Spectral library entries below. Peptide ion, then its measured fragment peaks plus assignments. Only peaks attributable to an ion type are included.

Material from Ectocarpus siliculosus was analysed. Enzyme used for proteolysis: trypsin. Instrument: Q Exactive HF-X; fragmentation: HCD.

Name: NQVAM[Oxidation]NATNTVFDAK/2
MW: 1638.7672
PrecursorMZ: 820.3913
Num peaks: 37
129.103 7 y1-18
130.087 3 y1-17
147.113 8 y1
200.140 3 y2-18
215.114 4 a2
218.150 17 y2
219.079 2 internal-AM[Oxidation]
226.082 26 b2-17
228.134 2 internal-QV
243.109 100 b2
314.182 2 a3
318.148 3 internal-VAM[Oxidation]
324.165 3 b3-18
325.150 9 b3-17
333.124 3 internal-AM[Oxidation]N
333.177 13 y3
342.177 45 b3
396.187 4 b4-17
413.214 10 b4
480.245 22 y4
560.247 3 b5
579.317 6 y5
680.361 7 y6
728.310 2 b7-17
745.330 2 b7
794.405 8 y7
895.453 17 y8
966.486 12 y9
1063.506 3 y10-17
1080.530 16 y10
1163.570 7 y11-64
1227.565 13 y11
1234.605 17 y12-64
1281.589 3 y12-17
1298.605 26 y12
1333.676 6 y13-64
1397.678 10 y13
ID confidence: firm, 99%